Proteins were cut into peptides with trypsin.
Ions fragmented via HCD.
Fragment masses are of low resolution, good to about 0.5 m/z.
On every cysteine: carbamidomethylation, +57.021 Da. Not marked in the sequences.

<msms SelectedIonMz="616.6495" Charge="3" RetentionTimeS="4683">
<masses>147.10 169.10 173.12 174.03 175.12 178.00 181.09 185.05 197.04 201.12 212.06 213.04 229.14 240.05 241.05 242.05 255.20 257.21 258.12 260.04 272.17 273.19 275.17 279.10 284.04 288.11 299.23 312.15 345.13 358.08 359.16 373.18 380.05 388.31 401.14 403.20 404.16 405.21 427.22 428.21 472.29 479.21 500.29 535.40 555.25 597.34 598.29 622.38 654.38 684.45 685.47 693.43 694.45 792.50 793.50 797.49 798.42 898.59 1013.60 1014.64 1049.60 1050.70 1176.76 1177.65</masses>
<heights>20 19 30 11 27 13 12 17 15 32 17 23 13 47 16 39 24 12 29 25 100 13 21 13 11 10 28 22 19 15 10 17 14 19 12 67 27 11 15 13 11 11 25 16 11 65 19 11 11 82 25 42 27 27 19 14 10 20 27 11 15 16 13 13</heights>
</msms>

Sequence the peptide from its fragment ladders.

The precursor has m/z 616.6495 and charge 3+, which gives a neutral mass of 1846.927 Da.

Start at 19.018 (water plus a proton) and follow the y series from the C-terminus:
y1 175.12: +156.10 = R
y2 272.17: +97.05 = P
y3 401.14: +128.97 = E
y4 500.29: +99.15 = V
y5 597.34: +97.05 = P
y6 684.45: +87.11 = S
y7 797.49: +113.04 = L/I
y8 898.59: +101.10 = T
y9 1013.60: +115.01 = D
The last y ion falls 834.33 short of MH+, which corresponds to an unresolved gap

b series | from N-terminus | start H+ (1.007):
b 260.04: +259.03 = possibly C(+57.02) + V, or K/Q + M (order not shown)
b 373.18: +113.14 = L/I
b 472.29: +99.11 = V

Across the two ladders, b 472.29 to the complement of y 1013.60: 363.05 = an unresolved gap

Sequence with mass gaps: {259.03}LV{363.05}DTLSPVEPR. Mass does not tell L from I, so L stands for either.

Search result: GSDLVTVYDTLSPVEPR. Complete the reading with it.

GSD weighs 259.080, for the gap of 259.03.
TVY weighs 363.179, for the gap of 363.05.
Total: 1846.931 Da calculated, 1846.927 Da from the precursor.

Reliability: 99%
Peak labels:
y(1) 175.12
y(3)++ 201.12
b(3)-H2O 242.05
y(2)-NH3 255.20
b(3) 260.04
y(2) 272.17
y(5)++ 299.23
b(4) 373.18
y(3) 401.14
b(5) 472.29
y(4) 500.29
b(6)-H2O 555.25
y(5) 597.34
y(5) M+1 598.29
b(7)-H2O 654.38
y(6) 684.45
y(6) M+1 685.47
y(7) 797.49
y(8) 898.59
y(9) 1013.60
y(9) M+1 1014.64